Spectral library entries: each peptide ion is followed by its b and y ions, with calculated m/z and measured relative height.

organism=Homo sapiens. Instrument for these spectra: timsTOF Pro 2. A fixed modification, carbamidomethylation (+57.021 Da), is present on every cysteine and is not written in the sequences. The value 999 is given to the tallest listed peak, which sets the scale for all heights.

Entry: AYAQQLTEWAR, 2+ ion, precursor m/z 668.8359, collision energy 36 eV
mz=235.108 | ab=641 | annotation=b2
mz=246.156 | ab=833 | annotation=y2
mz=306.145 | ab=450 | annotation=b3
mz=432.235 | ab=541 | annotation=y3
mz=434.203 | ab=383 | annotation=b4
mz=561.278 | ab=616 | annotation=y4
mz=562.262 | ab=433 | annotation=b5
mz=662.326 | ab=658 | annotation=y5
mz=675.346 | ab=958 | annotation=b6
mz=775.410 | ab=833 | annotation=y6
mz=776.394 | ab=899 | annotation=b7
mz=903.468 | ab=999 | annotation=y7
mz=905.436 | ab=500 | annotation=b8
mz=1031.527 | ab=524 | annotation=y8
mz=1091.516 | ab=749 | annotation=b9
mz=1102.564 | ab=558 | annotation=y9

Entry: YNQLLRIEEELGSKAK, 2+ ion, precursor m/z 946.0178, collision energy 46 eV
mz=788.441 | ab=642 | annotation=b6
mz=861.468 | ab=571 | annotation=y8
mz=990.510 | ab=196 | annotation=y9
mz=1159.611 | ab=785 | annotation=b9
mz=1288.653 | ab=161 | annotation=b10
mz=1458.759 | ab=999 | annotation=b12

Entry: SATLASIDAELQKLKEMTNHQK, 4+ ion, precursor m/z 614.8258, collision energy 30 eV
mz=260.124 | ab=407 | annotation=b3
mz=373.208 | ab=360 | annotation=b4
mz=444.245 | ab=455 | annotation=b5
mz=564.795 | ab=465 | annotation=y9(2+)
mz=627.321 | ab=693 | annotation=y5
mz=628.843 | ab=386 | annotation=y10(2+)
mz=749.414 | ab=370 | annotation=y12(2+)
mz=849.454 | ab=248 | annotation=y14(2+)
mz=849.967 | ab=375 | annotation=b16(2+)
mz=906.967 | ab=470 | annotation=y15(2+)
mz=963.509 | ab=999 | annotation=y16(2+)
mz=1007.025 | ab=534 | annotation=y17(2+)
mz=1015.499 | ab=127 | annotation=y8
mz=1042.544 | ab=433 | annotation=y18(2+)
mz=1128.583 | ab=211 | annotation=y9

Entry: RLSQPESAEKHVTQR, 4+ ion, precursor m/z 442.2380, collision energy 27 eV
mz=303.178 | ab=737 | annotation=y2
mz=320.680 | ab=82 | annotation=y5(2+)
mz=357.224 | ab=516 | annotation=b3
mz=384.727 | ab=82 | annotation=y6(2+)
mz=404.225 | ab=180 | annotation=y3
mz=485.283 | ab=999 | annotation=b4
mz=503.294 | ab=434 | annotation=y4
mz=528.283 | ab=819 | annotation=y9(2+)
mz=592.805 | ab=729 | annotation=y10(2+)
mz=640.353 | ab=639 | annotation=y5
mz=641.331 | ab=909 | annotation=y11(2+)
mz=1055.559 | ab=377 | annotation=y9

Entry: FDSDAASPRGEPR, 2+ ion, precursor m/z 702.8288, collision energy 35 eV
mz=272.172 | ab=999 | annotation=y2
mz=536.199 | ab=706 | annotation=b5
mz=614.337 | ab=91 | annotation=y5
mz=1133.486 | ab=726 | annotation=b11
mz=1230.539 | ab=293 | annotation=b12

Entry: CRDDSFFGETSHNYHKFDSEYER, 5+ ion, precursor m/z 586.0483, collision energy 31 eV
mz=304.162 | ab=215 | annotation=y2
mz=317.616 | ab=229 | annotation=b5(2+)
mz=432.166 | ab=222 | annotation=b3
mz=467.225 | ab=306 | annotation=y3
mz=537.249 | ab=282 | annotation=y8(2+)
mz=547.193 | ab=827 | annotation=b4
mz=596.267 | ab=232 | annotation=y4
mz=605.778 | ab=370 | annotation=y9(2+)
mz=608.240 | ab=188 | annotation=b10(2+)
mz=634.225 | ab=723 | annotation=b5
mz=683.299 | ab=999 | annotation=y5
mz=744.331 | ab=138 | annotation=y11(2+)
mz=781.293 | ab=659 | annotation=b6
mz=798.326 | ab=188 | annotation=y6
mz=812.861 | ab=333 | annotation=y12(2+)
mz=856.377 | ab=932 | annotation=y13(2+)
mz=906.900 | ab=330 | annotation=y14(2+)
mz=927.368 | ab=138 | annotation=b15(2+)
mz=928.362 | ab=353 | annotation=b7
mz=945.395 | ab=474 | annotation=y7
mz=971.422 | ab=313 | annotation=y15(2+)
mz=991.416 | ab=242 | annotation=b16(2+)
mz=999.932 | ab=188 | annotation=y16(2+)
mz=1073.467 | ab=87 | annotation=y17(2+)
mz=1073.490 | ab=417 | annotation=y8
mz=1114.426 | ab=232 | annotation=b9
mz=1210.549 | ab=145 | annotation=y9
mz=1487.655 | ab=124 | annotation=y11

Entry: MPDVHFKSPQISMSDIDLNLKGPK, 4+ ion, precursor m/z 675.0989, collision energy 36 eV
mz=344.127 | ab=152 | annotation=b3
mz=385.250 | ab=60 | annotation=y7(2+)
mz=429.282 | ab=476 | annotation=y4
mz=442.764 | ab=503 | annotation=y8(2+)
mz=443.196 | ab=734 | annotation=b4
mz=542.366 | ab=390 | annotation=y5
mz=580.255 | ab=351 | annotation=b5
mz=584.284 | ab=410 | annotation=b10(2+)
mz=600.335 | ab=529 | annotation=y11(2+)
mz=640.826 | ab=522 | annotation=b11(2+)
mz=656.409 | ab=490 | annotation=y6
mz=665.855 | ab=814 | annotation=y12(2+)
mz=684.342 | ab=357 | annotation=b12(2+)
mz=709.371 | ab=384 | annotation=y13(2+)
mz=727.323 | ab=390 | annotation=b6
mz=749.863 | ab=529 | annotation=b13(2+)
mz=765.913 | ab=337 | annotation=y14(2+)
mz=769.493 | ab=701 | annotation=y7
mz=793.379 | ab=430 | annotation=b14(2+)
mz=829.943 | ab=404 | annotation=y15(2+)
mz=850.892 | ab=318 | annotation=b15(2+)
mz=884.520 | ab=999 | annotation=y8
mz=907.434 | ab=602 | annotation=b16(2+)
mz=942.450 | ab=483 | annotation=b8
mz=964.948 | ab=860 | annotation=b17(2+)
mz=997.604 | ab=284 | annotation=y9
mz=1078.511 | ab=483 | annotation=b19(2+)
mz=1112.631 | ab=291 | annotation=y10
mz=1167.562 | ab=417 | annotation=b10
mz=1199.663 | ab=370 | annotation=y11
mz=1235.144 | ab=437 | annotation=y22(2+)
mz=1417.736 | ab=476 | annotation=y13